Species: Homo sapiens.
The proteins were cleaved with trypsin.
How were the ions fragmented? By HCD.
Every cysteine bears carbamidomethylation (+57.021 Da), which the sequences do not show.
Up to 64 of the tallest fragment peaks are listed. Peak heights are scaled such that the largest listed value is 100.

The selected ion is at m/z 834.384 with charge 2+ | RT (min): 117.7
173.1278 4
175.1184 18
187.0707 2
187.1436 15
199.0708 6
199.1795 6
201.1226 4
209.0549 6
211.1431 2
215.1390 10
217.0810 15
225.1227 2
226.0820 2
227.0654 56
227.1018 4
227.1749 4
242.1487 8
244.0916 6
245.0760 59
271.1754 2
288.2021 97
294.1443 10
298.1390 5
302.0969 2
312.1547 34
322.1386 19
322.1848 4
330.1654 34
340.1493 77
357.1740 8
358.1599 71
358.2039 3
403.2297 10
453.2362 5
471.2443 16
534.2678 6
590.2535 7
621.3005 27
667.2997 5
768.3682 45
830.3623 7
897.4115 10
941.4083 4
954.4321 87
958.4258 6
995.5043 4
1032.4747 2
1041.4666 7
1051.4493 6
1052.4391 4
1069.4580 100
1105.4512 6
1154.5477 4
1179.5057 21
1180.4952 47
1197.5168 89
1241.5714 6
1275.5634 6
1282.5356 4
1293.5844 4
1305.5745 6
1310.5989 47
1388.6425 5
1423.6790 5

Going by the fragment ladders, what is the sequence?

Precursor neutral mass is 1666.753 Da (m/z 834.384, charge state 2+).

Start at 19.018 (water plus a proton) and follow the y series from the C-terminus:
y1 175.1184: +156.1006 = R
y2 288.2021: +113.0837 = L/I
y3 403.2297: +115.0276 = D
y4 534.2678: +131.0381 = M
y5 621.3005: +87.0327 = S
y6 768.3682: +147.0677 = F
y7 897.4115: +129.0433 = E
y8 954.4321: +57.0206 = G
y9 1069.4580: +115.0259 = D
y10 1197.5168: +128.0588 = Q
y11 1310.5989: +113.0821 = L/I
y12 1423.6790: +113.0801 = L/I
Step from the last y ion to MH+: 244.08 = perhaps D + E, or M(+15.99) + P (order unknown)

b ions in order from the N-terminus, measured from a proton (1.007):
b2 245.0760: +244.0687 = perhaps D + E, or M(+15.99) + P (order unknown)
b3 358.1599: +113.0839 = L/I
b4 471.2443: +113.0844 = L/I

Reading, N- to C-terminus: [gap 244.0687]LLQDGEFSMDLR (unresolved stretches are given as masses). Mass does not tell L from I, so L stands for either.

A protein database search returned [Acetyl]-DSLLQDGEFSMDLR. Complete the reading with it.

[Acetyl]-DS weighs 244.070, for the gap of 244.0687.
Its calculated mass is 1666.751 Da, and the precursor gives 1666.753.

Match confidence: 0.99
What each peak is:
175.12  y1
288.20  y2
403.23  y3
534.27  y4
621.30  y5
768.37  y6
897.41  y7
954.43  y8
1069.46  y9
1197.52  y10
1310.60  y11
1423.68  y12
245.08  b2
358.16  b3
471.24  b4
271.18  y2-NH3
1051.45  y9-H2O
1052.44  y9-NH3
1179.51  y10-H2O
1180.50  y10-NH3
590.25  y10-H2O^2
1293.58  y11-NH3
227.07  b2-H2O
340.15  b3-H2O
453.24  b4-H2O
217.08  a2
330.17  a3
173.13  int SL-CO
187.07  int GE
199.18  int LL-CO
201.12  int SL
227.17  int LL
242.15  int LQ
244.09  int QD
302.10  int DGE
357.17  int LQD